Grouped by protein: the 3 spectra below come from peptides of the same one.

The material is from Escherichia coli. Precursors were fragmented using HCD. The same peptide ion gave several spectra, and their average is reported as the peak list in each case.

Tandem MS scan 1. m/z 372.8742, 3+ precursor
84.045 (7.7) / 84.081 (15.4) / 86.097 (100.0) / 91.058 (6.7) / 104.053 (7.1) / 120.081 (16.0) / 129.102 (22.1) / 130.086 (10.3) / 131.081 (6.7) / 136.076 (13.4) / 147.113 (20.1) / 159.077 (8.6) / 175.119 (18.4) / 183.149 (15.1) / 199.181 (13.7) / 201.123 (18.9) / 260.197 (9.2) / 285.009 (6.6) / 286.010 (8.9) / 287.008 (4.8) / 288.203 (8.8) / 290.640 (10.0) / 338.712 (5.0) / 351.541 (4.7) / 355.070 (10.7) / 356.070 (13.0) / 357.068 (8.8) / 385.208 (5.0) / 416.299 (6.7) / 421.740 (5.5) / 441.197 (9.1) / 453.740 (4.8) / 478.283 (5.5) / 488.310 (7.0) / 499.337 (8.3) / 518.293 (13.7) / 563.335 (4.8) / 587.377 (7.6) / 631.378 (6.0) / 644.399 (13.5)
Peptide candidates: {"PLDDIM(+15.99)LRK": "99%"}
Ions assigned: 84.081 immonium K-17 | 86.097 immonium L/I | 104.053 immonium M | 129.102 y1-18 | 130.086 y1-17 | 147.113 y1 | 183.149 a2 | 338.712 y5^2+ | 351.541 parent-64^3+ | 416.299 y3 | 421.740 y7-64^2+ | 441.197 b4 | 453.740 y7^2+ | 499.337 y4-64 | 563.335 y4

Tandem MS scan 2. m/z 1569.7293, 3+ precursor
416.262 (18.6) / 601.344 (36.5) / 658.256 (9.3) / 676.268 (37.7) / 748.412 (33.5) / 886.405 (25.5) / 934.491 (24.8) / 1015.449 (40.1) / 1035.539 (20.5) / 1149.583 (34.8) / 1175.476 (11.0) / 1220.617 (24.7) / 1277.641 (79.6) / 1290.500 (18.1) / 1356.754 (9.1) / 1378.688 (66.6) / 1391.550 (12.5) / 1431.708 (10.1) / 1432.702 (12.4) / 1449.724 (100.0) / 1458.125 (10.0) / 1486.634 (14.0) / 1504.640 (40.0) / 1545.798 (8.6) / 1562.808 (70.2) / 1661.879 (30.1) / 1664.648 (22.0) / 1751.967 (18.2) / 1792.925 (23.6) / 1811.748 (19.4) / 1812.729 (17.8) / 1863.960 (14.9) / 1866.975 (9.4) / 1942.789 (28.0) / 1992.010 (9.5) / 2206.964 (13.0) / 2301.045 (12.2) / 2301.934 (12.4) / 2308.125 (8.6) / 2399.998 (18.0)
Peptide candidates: {"Q(-17.03)PEHSNPLEC(+57.02)DTLC(+57.02)FMGTTVVSGTAQAMVIATGANTWFGQLAGR": "99%"}
Ions assigned: 416.262 y4 | 601.344 y6 | 658.256 b6-18 | 676.268 b6 | 748.412 y7 | 886.405 b8 | 934.491 y8 | 1015.449 b9 | 1035.539 y9 | 1149.583 y10 | 1175.476 b10 | 1220.617 y11 | 1277.641 y12 | 1290.500 b11 | 1378.688 y13 | 1391.550 b12 | 1431.708 y14-18 | 1432.702 y14-17 | 1449.724 y14 | 1458.125 b27^2+ | 1486.634 b13-18 | 1504.640 b13 | 1545.798 y15-17 | 1562.808 y15 | 1661.879 y16 | 1792.925 y17 | 1811.748 b15 | 1812.729 b15 isotope | 1863.960 y18 | 1942.789 b16 | 1992.010 y19 | 2308.125 y23

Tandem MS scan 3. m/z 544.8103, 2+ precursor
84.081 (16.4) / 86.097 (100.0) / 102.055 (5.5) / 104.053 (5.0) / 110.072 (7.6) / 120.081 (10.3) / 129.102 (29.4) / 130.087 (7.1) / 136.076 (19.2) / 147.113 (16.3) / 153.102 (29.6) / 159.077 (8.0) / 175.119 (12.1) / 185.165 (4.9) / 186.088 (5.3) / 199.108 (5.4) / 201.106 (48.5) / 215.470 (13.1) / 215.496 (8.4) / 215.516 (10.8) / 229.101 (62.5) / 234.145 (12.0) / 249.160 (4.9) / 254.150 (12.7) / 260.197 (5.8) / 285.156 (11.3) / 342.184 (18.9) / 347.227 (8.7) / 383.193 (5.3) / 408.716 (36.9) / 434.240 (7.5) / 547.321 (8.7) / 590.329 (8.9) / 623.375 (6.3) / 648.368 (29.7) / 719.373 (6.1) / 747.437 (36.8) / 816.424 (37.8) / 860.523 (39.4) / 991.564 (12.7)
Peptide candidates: {"PMIVTSTLAR": "99%"}
Ions assigned: 86.097 immonium L/I | 104.053 immonium M | 175.119 y1 | 201.106 a2 | 229.101 b2 | 342.184 b3 | 547.321 y5 | 648.368 y6 | 747.437 y7 | 860.523 y8 | 991.564 y9

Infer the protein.
Magnesium-transporting ATPase, P-type 1 (mgtA, P0ABB8).

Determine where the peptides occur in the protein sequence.
QPEHSNPLECDTLCFMGTTVVSGTAQAMVIATGANTWFGQLAGR (227-270), PMIVTSTLAR (334-343), PLDDIMLRK (489-497).

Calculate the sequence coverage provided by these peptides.
covered=63; length=898 residues; coverage=7%